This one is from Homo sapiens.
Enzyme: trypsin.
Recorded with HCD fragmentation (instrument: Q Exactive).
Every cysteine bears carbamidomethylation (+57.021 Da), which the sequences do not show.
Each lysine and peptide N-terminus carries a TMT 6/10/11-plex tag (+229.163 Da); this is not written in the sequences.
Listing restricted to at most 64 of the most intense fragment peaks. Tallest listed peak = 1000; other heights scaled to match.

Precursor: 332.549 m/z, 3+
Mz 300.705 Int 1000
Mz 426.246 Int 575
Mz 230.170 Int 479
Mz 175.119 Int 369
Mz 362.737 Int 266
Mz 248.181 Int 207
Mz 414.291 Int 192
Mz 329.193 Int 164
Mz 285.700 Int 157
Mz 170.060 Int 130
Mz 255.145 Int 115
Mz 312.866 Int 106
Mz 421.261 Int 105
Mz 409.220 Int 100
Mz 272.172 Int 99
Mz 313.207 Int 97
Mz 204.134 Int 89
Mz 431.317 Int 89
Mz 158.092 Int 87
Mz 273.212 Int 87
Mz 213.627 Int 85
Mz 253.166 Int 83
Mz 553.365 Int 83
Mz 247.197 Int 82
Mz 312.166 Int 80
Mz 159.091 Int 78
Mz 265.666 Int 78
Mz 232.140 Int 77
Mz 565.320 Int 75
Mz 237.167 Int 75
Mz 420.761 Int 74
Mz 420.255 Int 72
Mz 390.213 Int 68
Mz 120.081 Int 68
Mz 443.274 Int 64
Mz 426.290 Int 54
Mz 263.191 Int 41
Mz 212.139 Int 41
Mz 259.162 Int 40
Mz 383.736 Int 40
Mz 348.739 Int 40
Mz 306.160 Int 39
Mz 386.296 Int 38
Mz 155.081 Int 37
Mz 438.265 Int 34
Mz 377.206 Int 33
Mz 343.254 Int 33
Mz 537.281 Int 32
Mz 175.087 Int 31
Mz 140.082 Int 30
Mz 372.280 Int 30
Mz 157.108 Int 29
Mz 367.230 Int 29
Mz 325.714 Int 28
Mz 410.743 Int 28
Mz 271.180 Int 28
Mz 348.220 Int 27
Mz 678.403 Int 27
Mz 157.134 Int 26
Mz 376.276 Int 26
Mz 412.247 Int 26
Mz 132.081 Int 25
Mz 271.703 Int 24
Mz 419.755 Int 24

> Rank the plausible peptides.
AIRPGPR, 99%

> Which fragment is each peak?
155.081 is int. PG, 157.108 is y(1)-H2O, 158.092 is y(1)-NH3, 175.119 is y(1), 213.627 is y(4)++, 230.170 is intact tag, 255.145 is y(2)-NH3, 272.172 is y(2), 273.212 is a(1), 285.700 is b(3)++, 312.166 is y(3)-NH3, 325.714 is b(4)-NH3++, 329.193 is y(3), 348.220 is y(6)++, 362.737 is b(5)++, 386.296 is a(2), 409.220 is y(4)-NH3, 414.291 is b(2), 426.246 is y(4), 553.365 is b(3)-NH3, 565.320 is y(5)-NH3, 678.403 is y(6)-NH3

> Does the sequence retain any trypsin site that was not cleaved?
No.